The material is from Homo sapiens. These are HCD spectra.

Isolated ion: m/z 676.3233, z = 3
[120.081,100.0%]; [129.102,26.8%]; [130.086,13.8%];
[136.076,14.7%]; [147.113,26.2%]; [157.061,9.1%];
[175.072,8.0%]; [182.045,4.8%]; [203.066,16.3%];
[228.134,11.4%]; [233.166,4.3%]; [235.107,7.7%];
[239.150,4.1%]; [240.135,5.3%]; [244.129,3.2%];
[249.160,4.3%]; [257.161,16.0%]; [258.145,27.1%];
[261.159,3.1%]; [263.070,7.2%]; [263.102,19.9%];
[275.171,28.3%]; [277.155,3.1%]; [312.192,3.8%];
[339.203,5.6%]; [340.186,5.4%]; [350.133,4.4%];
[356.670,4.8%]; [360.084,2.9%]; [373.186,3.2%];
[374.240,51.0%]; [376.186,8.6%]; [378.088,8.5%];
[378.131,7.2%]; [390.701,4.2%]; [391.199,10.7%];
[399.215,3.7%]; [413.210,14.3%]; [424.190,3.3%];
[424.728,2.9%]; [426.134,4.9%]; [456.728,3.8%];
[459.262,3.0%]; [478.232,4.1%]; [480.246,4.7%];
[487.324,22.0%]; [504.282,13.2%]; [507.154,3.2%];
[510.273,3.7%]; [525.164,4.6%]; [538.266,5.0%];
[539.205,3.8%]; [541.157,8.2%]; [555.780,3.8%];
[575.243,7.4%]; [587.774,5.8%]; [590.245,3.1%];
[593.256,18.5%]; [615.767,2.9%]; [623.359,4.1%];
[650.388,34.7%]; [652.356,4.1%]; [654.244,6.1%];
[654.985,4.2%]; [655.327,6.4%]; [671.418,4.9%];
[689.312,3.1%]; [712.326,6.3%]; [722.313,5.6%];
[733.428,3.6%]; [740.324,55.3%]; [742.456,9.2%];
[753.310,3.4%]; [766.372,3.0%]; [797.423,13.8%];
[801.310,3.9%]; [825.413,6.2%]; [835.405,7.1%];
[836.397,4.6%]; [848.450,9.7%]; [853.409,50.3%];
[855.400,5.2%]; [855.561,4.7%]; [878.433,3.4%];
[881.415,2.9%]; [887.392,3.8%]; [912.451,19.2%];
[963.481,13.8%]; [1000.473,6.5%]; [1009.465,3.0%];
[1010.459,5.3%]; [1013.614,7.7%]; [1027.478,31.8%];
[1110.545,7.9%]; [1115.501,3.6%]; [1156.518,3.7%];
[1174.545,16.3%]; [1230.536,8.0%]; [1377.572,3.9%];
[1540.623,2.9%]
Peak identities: y1+ +K 147.11; y2+ +Q 275.17; y3+ +V 374.24; y4+ +I 487.32; y5+ +Y 650.39; y6+ +M(+15.99) 797.42; y6++ 399.22; y7+ +D 912.45; y7++ 456.73; y8+ +D 1027.48; y9+ +F 1174.55; y9++ 587.77; b2+ +SD 203.07; b3+ +F 350.13; b4+ +K 478.23; b5+ +D 593.26; b6+ +F 740.32; b7+ +I 853.41; b8+ +F 1000.47; b9+ +D 1115.50; b10+ +D 1230.54; b10++ 615.77; b11+ +M(+15.99) 1377.57; b12+ +Y 1540.62; y1-H2O+ 129.10; y1-NH3+ 130.09; y2-H2O+ 257.16; y2-NH3+ 258.15; y6-CH4SO+ 733.43; y6-NH3++ 390.70; y7-CH4SO+ 848.45; y7-CH4SO++ 424.73; y8-CH4SO+ 963.48; y8-H2O+ 1009.47; y8-NH3+ 1010.46; y9-CH4SO+ 1110.55; y9-CH4SO++ 555.78; b5-H2O+ 575.24; b6-H2O+ 722.31; b7-H2O+ 835.41; a2+ 175.07; a6+ 712.33; a7+ 825.41; precursor-CH4SO+++ 654.99; internal VQ 228.13; internal FI-CO 233.17; internal DF-CO 235.11; internal KD 244.13; internal YI-CO 249.16; internal FI 261.16; internal DM(+15.99) 263.07; internal DF 263.10; internal YI 277.16; internal DFI 376.19; internal FDD 378.13; internal DFK 391.20; internal M(+15.99)YI 424.19; internal DM(+15.99)Y 426.13; internal KDFI 504.28; internal FDDM(+15.99) 525.16; internal FKDF 538.27; internal DDM(+15.99)Y 541.16; immonium F 120.08; immonium Y 136.08
Likeliest peptide: SDFKDFIFDDM(+15.99)YIVQK
Reliability: confident, 99%
Mods: oxidation on M11; Formula: C94H135N19O29S; Precursor error: +4.3 ppm; Share of listed intensity explained: 83%; Source protein: Probable tubulin polyglutamylase TTLL2 (TTLL2, Q9BWV7); Residues: 226-241; Taxon: Homo sapiens; Order not fixed by the main ion series: S1-D2